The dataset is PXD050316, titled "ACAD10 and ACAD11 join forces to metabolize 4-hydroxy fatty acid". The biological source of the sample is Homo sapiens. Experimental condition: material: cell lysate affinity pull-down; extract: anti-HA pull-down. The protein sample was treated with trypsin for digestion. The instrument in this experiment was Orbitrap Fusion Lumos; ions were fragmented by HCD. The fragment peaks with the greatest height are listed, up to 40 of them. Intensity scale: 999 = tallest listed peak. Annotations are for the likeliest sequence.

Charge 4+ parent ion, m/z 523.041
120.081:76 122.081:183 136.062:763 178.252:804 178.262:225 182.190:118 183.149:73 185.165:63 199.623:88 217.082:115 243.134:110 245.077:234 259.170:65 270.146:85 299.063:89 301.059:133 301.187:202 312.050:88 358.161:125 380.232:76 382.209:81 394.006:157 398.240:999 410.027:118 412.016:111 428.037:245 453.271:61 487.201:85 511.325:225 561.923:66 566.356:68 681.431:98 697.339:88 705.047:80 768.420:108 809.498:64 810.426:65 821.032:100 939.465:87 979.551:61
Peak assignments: 199.623 is y4++, 217.082 is a2, 245.077 is b2, 301.187 is y3, 358.161 is b3, 380.232 is y4-H2O, 398.240 is y4, 453.271 is LEPL internal, 487.201 is b4, 511.325 is y5, 566.356 is PLLEL internal, 681.431 is y7, 697.339 is b6, 810.426 is b7, 939.465 is b8
Candidate sequences:
  DELEPLLELVEQGIIPPGK (99%)
PTMs: none
Formula: C95H157N21O31
Monoisotopic mass: 2088.1354 Da
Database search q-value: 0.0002
Protein match: Something about silencing protein 10 (UTP3, Q9NQZ2)
Residues: 242-260
Protein's organism: Homo sapiens
Neutral mass: 2088.135 Da
Order not fixed by the main ion series: D1-E2, P5-L6, L9-Q12, G13-I14, P17-K19